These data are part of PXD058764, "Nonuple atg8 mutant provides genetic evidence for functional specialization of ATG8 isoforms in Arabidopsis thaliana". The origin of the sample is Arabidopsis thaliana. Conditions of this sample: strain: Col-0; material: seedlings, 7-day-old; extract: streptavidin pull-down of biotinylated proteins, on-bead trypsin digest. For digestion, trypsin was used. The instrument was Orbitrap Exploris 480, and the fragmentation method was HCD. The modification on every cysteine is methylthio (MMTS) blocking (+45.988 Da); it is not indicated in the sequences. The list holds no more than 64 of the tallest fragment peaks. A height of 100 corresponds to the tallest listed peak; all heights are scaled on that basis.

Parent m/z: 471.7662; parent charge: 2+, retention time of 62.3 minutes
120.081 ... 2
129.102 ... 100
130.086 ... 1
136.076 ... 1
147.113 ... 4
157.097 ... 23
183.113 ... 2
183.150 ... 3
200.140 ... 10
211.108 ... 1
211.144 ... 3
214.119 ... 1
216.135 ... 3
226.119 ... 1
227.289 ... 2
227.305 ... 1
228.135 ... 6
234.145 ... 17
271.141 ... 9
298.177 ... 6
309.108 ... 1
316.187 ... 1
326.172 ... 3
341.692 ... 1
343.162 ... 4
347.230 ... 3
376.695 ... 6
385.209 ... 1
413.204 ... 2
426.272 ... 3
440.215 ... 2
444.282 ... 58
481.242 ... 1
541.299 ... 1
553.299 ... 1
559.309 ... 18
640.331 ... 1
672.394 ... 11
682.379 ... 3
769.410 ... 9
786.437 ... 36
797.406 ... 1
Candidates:
1) GVNLDPLSK: 0.99
Elemental formula: C41H71N11O14
Precursor error: -0.4 ppm
Share of listed intensity explained: 93%
Bond coverage: 7 of 8
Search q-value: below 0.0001
Residues whose order the peaks leave open: G1-V2
Ions assigned: a2 = 129.10 | y1-NH3 = 130.09 | y1 = 147.11 | b2 = 157.10 | internal PL-CO = 183.15 | internal NL-CO = 200.14 | internal PL = 211.14 | internal VN = 214.12 | y2-H2O = 216.14 | internal NL = 228.14 | y2 = 234.15 | b3 = 271.14 | internal PLS = 298.18 | internal LDP = 326.17 | internal NLD = 343.16 | y3 = 347.23 | y7-NH3++ = 385.21 | internal DPLS = 413.20 | y4-H2O = 426.27 | internal NLDP = 440.22 | y4 = 444.28 | b5-H2O = 481.24 | y5-H2O = 541.30 | y5 = 559.31 | y6 = 672.39 | y7-NH3 = 769.41 | y7 = 786.44